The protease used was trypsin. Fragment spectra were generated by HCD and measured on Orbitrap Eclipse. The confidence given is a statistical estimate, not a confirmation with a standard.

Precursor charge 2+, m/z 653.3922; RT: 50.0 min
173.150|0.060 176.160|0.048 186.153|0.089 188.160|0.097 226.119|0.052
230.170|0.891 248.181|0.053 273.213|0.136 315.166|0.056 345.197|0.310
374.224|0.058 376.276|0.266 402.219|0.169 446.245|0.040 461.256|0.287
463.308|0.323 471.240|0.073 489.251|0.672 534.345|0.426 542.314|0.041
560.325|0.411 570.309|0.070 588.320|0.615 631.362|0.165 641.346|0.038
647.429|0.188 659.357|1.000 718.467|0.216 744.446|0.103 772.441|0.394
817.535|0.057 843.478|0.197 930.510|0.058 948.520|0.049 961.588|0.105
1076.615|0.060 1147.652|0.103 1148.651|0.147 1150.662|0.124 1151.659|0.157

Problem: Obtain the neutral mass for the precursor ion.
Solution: 1304.770 Da, which is the difference m/z − 1.00728 multiplied by 2.

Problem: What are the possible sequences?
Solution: {"[TMT6plex]-DGSVAIASK[TMT6plex]": "90%", "[TMT6plex]-ESIVNASK[TMT6plex]": "5%"}
Another sequence also explains some of the peaks.

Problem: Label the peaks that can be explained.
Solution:
  230.170 tag ion
  315.166 internal GSVA
  345.197 b1
  374.224 a2
  376.276 y1
  402.219 b2
  461.256 a3
  463.308 y2
  471.240 b3-H2O
  489.251 b3
  534.345 y3
  560.325 a4
  570.309 b4-H2O
  588.320 b4
  631.362 a5
  641.346 b5-H2O
  647.429 y4
  659.357 b5
  718.467 y5
  744.446 a6
  772.441 b6
  817.535 y6
  843.478 b7
  930.510 b8
  961.588 y8

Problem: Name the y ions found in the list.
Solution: y1, y2, y3, y4, y5, y6 and y8.

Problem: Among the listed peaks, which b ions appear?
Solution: b1, b2, b3, b4, b5, b6, b7 and b8.